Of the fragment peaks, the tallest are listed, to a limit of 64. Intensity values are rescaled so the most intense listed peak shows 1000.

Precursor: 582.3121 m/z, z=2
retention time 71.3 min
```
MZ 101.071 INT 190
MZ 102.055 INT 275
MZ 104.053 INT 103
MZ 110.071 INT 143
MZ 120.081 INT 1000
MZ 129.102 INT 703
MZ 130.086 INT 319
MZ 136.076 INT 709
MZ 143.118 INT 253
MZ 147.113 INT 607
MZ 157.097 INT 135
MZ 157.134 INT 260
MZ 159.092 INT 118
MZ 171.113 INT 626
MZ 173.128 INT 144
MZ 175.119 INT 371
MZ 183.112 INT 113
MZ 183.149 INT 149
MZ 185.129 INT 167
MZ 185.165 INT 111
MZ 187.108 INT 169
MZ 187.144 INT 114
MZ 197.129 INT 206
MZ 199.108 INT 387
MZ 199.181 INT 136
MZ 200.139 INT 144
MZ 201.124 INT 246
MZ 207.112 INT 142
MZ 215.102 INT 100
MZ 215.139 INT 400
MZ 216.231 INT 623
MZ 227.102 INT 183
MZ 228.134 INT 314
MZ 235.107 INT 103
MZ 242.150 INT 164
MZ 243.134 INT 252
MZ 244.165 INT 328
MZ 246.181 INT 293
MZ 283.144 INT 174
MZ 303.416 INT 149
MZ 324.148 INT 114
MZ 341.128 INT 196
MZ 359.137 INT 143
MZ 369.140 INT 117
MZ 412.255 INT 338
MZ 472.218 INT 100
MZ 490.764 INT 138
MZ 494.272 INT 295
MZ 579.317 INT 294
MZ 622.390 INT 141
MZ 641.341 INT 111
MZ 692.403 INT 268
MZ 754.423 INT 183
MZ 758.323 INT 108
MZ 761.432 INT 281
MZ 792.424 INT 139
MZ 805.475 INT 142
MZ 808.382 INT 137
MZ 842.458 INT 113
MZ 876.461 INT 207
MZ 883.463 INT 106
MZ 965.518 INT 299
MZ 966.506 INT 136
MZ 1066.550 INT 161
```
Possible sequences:
  PTC[Carbamidomethyl]LLGFEVK (confident)
Modifications: carbamidomethylation on C3
Elemental formula: C53H86N12O15S
Explained intensity: 38%
Precursor neutral mass: 1162.610 Da
Peak assignments:
E immonium 102.055
F immonium 120.081
y1-18 129.102
y1-17 130.086
y1 147.113
a2 171.113
b2 199.108
y2 246.181
b3-18 341.128
b3 359.137
b4 472.218
y5 579.317
y6 692.403
y7 805.475
y8 965.518
y9 1066.550

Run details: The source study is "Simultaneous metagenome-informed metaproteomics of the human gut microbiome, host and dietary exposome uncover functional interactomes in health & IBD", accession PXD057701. Species in the dataset: Homo sapiens and Mus musculus. Metagenome-informed metaproteomics of stool and mucosa was used to profile host, dietary and microbial proteins together in mice and humans under colonization, diet changes, antibiotic perturbation and inflammation. These runs are mouse stool samples taken at different days of an antibiotic (ampicillin) perturbation. Digestion enzyme: trypsin. Fragmentation used: HCD.